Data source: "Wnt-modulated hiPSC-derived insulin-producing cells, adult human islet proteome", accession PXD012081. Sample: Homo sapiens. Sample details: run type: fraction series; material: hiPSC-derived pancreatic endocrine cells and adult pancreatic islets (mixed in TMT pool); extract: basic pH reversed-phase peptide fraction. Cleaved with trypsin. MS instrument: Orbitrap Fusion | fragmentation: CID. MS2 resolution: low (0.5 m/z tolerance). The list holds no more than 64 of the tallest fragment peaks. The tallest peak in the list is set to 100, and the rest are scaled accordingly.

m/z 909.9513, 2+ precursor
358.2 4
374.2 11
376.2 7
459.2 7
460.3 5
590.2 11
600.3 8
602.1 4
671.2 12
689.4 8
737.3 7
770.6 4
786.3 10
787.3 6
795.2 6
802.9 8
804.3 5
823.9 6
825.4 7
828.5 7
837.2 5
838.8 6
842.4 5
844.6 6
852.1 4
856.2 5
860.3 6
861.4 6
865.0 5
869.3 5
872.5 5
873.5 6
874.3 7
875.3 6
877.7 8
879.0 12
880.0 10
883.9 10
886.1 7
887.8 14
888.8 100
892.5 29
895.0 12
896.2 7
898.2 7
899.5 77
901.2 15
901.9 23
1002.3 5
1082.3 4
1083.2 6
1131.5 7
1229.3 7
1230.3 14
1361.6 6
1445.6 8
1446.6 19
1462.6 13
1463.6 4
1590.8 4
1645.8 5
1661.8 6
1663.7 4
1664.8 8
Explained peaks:
| m/z | ion |
|---|---|
| 374.2 | y3 |
| 689.4 | y6 |
| 358.2 | b1 |
| 459.2 | b2 |
| 737.3 | b4 |
| 1445.6 | b10 |
| 671.2 | y6-H2O |
| 872.5 | a5 |
| 590.2 | y5 or b3 |
| 901.2 | precursor-H2O²⁺ |
| 901.9 | precursor-NH3²⁺ |
Proposed sequence: [TMT6plex]-QTMFYTEVTDAQR
Reliability: 0.90
Molecular formula: C76[13C]4H124N19[15N]O26S
Calculated monoisotopic mass: 1817.8821 Da
Mass error: +3.3 ppm
Intensity explained: 17%
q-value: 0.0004
Measured neutral mass: 1817.888 Da
Stretches of unproven order: M3-F4, Y5-E7, V8-D10, A11-R13